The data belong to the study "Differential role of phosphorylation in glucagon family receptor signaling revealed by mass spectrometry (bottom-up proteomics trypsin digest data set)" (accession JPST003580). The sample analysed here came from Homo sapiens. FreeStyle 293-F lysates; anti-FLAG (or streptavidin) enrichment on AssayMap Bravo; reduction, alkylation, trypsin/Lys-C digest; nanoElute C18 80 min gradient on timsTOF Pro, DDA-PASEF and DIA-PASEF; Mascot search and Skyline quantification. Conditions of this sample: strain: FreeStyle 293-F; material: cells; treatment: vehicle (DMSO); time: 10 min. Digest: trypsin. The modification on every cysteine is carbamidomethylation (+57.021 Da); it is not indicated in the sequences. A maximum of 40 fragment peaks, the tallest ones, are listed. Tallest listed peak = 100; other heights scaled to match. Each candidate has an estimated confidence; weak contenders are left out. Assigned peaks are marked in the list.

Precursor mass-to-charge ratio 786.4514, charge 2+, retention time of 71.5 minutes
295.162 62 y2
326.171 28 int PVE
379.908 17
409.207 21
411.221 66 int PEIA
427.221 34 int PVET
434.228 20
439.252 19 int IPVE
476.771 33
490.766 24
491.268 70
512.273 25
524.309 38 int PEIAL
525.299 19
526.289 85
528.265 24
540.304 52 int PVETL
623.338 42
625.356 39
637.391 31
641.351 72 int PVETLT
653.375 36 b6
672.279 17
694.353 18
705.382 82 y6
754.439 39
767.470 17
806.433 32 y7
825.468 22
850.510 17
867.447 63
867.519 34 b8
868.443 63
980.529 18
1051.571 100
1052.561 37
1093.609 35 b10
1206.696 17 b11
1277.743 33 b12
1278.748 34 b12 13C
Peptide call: LIPVETLTPEIALY
Certainty: 90%
Next best: n/a
Mods: none; Calculated mass: 1570.8858 Da; Error: +1.5 ppm; Bonds covered: 6 of 13; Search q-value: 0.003; Protein's organism: Homo sapiens; Cleavage: one end was not made by the enzyme; Order not fixed by the main ion series: L1-T6, P9-E10, L13-Y14